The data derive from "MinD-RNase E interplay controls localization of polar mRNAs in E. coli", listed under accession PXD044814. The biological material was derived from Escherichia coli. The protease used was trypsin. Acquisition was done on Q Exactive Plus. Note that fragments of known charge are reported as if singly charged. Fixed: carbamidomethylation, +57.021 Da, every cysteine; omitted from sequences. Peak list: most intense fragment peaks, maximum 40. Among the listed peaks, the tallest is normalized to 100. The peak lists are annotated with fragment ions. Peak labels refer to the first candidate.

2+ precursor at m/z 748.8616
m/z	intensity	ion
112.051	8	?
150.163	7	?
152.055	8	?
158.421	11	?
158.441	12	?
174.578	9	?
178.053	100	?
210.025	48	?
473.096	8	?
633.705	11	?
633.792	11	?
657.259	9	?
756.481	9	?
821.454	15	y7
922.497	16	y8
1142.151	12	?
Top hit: MNNNTTAPTYTLR 60% or another sequence or form 40%
Precursor neutral mass: 1495.709 Da